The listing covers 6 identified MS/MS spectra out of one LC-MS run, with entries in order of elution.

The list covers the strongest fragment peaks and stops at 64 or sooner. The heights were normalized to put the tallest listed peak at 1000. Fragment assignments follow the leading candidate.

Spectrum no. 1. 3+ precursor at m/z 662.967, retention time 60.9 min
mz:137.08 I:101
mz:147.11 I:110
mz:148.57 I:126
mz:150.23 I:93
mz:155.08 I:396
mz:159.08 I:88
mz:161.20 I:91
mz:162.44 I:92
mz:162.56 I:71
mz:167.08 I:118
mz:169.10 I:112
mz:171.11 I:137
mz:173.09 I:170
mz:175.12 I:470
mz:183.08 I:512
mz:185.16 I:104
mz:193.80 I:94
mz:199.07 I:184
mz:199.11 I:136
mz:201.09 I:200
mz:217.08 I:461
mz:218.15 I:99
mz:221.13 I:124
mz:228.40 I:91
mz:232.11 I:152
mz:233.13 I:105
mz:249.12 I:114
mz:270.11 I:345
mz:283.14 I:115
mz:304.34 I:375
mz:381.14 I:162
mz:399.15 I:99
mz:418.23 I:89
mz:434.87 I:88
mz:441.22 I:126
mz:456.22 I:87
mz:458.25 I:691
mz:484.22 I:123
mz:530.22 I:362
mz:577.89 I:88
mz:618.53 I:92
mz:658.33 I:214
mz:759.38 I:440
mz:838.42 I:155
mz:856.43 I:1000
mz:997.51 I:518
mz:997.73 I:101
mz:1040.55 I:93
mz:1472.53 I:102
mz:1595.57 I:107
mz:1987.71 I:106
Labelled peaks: internal-PG = 155.08 | internal-AS = 159.08 | internal-PT-CO = 171.11 | a2 = 173.09 | y1 = 175.12 | b2-H2O = 183.08 | internal-SE-H2O = 199.07 | internal-PT = 199.11 | b2 = 201.09 | internal-SE = 217.08 | b3-H2O = 270.11 | b4-H2O = 399.15 | y3-NH3 = 441.22 | y3 = 458.25 | internal-AEPW = 484.22 | internal-PGPYD = 530.22 | y5 = 658.33 | y6 = 759.38 | y7-H2O = 838.42 | y7 = 856.43
Sequence: EASEPGPYDANPTAEPWR - probable, 90%
Calculated monoisotopic mass: 1985.8755 Da
Backbone bonds with an ion: 6 of 17
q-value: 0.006

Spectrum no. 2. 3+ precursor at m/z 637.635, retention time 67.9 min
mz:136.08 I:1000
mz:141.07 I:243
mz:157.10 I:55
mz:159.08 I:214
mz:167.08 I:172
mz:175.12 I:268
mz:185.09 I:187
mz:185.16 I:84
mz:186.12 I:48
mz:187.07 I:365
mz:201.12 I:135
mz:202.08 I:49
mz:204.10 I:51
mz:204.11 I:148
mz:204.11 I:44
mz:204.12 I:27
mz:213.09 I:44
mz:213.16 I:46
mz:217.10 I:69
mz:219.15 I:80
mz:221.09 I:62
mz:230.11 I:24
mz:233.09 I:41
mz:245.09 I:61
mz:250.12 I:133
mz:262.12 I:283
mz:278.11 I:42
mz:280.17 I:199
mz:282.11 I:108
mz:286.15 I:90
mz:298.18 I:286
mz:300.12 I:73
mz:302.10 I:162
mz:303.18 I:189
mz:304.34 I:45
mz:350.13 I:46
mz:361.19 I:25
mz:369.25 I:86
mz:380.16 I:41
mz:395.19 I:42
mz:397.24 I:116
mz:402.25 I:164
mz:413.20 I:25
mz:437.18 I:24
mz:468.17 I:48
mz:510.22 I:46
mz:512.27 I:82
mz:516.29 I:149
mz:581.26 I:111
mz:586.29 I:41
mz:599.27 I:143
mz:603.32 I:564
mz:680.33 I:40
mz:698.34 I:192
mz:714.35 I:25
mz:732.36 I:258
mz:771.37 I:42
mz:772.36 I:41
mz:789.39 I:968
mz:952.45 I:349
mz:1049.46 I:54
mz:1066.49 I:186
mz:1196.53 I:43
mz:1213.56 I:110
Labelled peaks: immonium Y = 136.08 | internal-PS-CO = 157.10 | a2 = 159.08 | internal-PS-H2O = 167.08 | y1 = 175.12 | internal-PS = 185.09 | internal-LV-CO = 185.16 | b2 = 187.07 | internal-SL = 201.12 | internal-SN = 202.08 | internal-DP = 213.09 | internal-LV = 213.16 | internal-YG = 221.09 | internal-NY-CO = 250.12 | internal-FN = 262.12 | internal-NY = 278.11 | internal-PSL-H2O = 280.17 | internal-DPS-H2O = 282.11 | y2-NH3 = 286.15 | internal-PSL = 298.18 | internal-DPS = 300.12 | b3 = 302.10 | y2 = 303.18 | internal-YGE = 350.13 | internal-VFN = 361.19 | y7²⁺ = 395.19 | internal-PSLV = 397.24 | y3 = 402.25 | internal-DPSL = 413.20 | b5-H2O = 468.17 | y4 = 516.29 | b6-H2O = 581.26 | y5-NH3 = 586.29 | b6 = 599.27 | y5 = 603.32 | b7-H2O = 680.33 | b7 = 698.34 | y6-H2O = 714.35 | y6 = 732.36 | y7-H2O = 771.37 | y7-NH3 = 772.36 | y7 = 789.39 | y8 = 952.45 | y9-NH3 = 1049.46 | y9 = 1066.49 | y10-NH3 = 1196.53 | y10 = 1213.56
Sequence: ADDPSLVFNYGESNVQR - secure, 99%
Calculated monoisotopic mass: 1909.8806 Da
Backbone bonds with an ion: 13 of 16
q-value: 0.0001

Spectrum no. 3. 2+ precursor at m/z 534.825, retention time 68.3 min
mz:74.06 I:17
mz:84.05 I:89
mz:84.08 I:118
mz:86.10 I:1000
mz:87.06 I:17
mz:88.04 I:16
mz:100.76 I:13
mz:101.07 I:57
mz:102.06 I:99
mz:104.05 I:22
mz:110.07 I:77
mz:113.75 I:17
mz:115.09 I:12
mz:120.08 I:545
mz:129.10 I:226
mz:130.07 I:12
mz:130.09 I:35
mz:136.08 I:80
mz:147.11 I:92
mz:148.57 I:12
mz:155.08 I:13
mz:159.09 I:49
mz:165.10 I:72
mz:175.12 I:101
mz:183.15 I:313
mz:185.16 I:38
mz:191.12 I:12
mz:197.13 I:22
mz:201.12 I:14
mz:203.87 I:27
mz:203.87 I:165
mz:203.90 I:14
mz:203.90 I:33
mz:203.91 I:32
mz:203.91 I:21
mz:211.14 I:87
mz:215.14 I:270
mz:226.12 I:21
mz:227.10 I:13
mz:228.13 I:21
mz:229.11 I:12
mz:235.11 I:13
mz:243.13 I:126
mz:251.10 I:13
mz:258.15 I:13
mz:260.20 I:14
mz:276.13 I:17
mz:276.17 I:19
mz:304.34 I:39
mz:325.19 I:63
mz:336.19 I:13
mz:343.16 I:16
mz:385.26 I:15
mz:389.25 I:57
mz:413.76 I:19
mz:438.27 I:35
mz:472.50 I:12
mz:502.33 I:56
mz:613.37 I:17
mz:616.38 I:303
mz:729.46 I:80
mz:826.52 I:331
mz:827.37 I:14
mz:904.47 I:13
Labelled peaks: immonium T = 74.06 | immonium E-H2O = 84.05 | immonium L/I = 86.10 | immonium N = 87.06 | immonium E = 102.06 | y1 = 175.12 | internal-PI-CO = 183.15 | internal-PI = 211.14 | a2 = 215.14 | internal-EP = 227.10 | internal-IN = 228.13 | b2 = 243.13 | y2 = 276.17 | internal-PIN = 325.19 | y3 = 389.25 | y7²⁺ = 413.76 | internal-PINI = 438.27 | y4 = 502.33 | y5 = 616.38 | y6 = 729.46 | y7 = 826.52
Sequence: LEPINIITR - secure, 99%
Calculated monoisotopic mass: 1067.6339 Da
Backbone bonds with an ion: 7 of 8
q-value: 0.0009

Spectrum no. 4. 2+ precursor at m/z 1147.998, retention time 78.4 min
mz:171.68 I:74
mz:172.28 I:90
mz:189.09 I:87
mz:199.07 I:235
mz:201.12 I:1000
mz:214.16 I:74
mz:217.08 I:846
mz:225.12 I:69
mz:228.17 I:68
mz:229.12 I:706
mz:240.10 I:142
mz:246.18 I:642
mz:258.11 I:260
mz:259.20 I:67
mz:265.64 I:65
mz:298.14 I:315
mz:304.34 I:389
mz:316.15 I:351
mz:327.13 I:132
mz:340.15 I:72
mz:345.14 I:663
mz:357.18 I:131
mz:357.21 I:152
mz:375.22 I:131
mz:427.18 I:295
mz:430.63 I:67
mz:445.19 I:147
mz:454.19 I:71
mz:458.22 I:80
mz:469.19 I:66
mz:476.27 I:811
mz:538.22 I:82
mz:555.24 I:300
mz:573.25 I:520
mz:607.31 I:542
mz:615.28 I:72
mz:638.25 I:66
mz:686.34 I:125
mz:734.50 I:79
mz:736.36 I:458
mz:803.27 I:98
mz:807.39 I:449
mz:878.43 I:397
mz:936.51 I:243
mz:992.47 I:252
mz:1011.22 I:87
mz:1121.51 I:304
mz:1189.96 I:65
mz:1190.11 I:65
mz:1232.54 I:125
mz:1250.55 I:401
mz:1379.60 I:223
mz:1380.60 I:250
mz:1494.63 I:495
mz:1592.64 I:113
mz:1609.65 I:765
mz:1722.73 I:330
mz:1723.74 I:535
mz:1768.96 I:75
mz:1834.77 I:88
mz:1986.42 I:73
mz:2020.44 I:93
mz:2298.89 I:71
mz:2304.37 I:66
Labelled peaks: internal-SE-CO = 189.09 | internal-SE-H2O = 199.07 | a2 = 201.12 | internal-SE = 217.08 | y2-H2O = 228.17 | b2 = 229.12 | internal-EQ-H2O = 240.10 | y2 = 246.18 | internal-EQ = 258.11 | b3-H2O = 298.14 | b3 = 316.15 | internal-SEQ-H2O = 327.13 | internal-SEQ = 345.14 | internal-QLD = 357.18 | y3-H2O = 357.21 | y3 = 375.22 | b4-H2O = 427.18 | b4 = 445.19 | internal-LSEQ = 458.22 | y4 = 476.27 | b5-H2O = 555.24 | b5 = 573.25 | y5 = 607.31 | b6 = 686.34 | y6 = 736.36 | y7 = 807.39 | y8 = 878.43 | y9 = 992.47 | y10 = 1121.51 | y11-H2O = 1232.54 | y11 = 1250.55 | y12 = 1379.60 | y12+i = 1380.60 | y13 = 1494.63 | y14-NH3 = 1592.64 | y14 = 1609.65 | y15 = 1722.73 | y15+i = 1723.74
Sequence: DLSEQLDDEEENAAEMTEVK - secure, 99%
Calculated monoisotopic mass: 2293.9744 Da
Backbone bonds with an ion: 17 of 19
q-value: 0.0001

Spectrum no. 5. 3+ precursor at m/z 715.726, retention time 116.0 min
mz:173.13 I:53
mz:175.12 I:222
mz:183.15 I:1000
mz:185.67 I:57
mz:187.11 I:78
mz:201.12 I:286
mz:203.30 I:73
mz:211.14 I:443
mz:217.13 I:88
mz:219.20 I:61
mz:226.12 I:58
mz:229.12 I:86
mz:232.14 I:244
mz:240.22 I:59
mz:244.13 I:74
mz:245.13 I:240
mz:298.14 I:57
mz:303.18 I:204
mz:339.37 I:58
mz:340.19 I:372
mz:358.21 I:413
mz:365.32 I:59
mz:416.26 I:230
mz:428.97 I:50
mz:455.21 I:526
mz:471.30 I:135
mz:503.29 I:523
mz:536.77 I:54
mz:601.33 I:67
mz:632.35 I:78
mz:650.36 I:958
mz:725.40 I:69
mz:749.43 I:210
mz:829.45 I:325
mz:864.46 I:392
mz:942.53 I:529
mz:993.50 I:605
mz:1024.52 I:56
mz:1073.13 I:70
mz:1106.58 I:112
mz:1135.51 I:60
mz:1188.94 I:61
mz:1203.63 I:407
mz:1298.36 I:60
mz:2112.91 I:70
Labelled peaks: y1 = 175.12 | internal-LP-CO = 183.15 | a2 = 201.12 | internal-LP = 211.14 | internal-PF-CO = 217.13 | b2 = 229.12 | y2 = 232.14 | internal-DK = 244.13 | internal-PF = 245.13 | y3 = 303.18 | internal-PIE = 340.19 | internal-PFL = 358.21 | y4 = 416.26 | b4-NH3 = 455.21 | internal-PFLL = 471.30 | y5 = 503.29 | y6-H2O = 632.35 | y6 = 650.36 | y7 = 749.43 | b7 = 829.45 | y8 = 864.46 | b8 = 942.53 | y9 = 993.50 | y10 = 1106.58 | y11 = 1203.63
Sequence: DLDKPFLLPIEDVFSIAGR - secure, 99%
Calculated monoisotopic mass: 2144.1518 Da
Backbone bonds with an ion: 13 of 18
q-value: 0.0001

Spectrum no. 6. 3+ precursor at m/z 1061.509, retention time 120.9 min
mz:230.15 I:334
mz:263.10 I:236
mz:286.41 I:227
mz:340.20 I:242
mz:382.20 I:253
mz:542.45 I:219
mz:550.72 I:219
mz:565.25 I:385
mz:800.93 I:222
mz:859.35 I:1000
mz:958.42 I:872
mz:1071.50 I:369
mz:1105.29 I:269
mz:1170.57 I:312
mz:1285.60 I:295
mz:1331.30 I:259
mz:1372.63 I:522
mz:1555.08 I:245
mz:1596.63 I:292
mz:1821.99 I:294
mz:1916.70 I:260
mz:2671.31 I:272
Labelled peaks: b2 = 230.15 | internal-FD = 263.10 | b3-H2O = 340.20 | y5 = 565.25 | y7 = 859.35 | y8 = 958.42 | y9 = 1071.50 | y10 = 1170.57 | y11 = 1285.60 | y12 = 1372.63
Sequence: TKQEIFDEFSNVTTGLSDVIVYMSSEDK - probable, 90%
Calculated monoisotopic mass: 3181.5013 Da
Backbone bonds with an ion: 8 of 27
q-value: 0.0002

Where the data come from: Protease used: trypsin. Instrument: Q Exactive.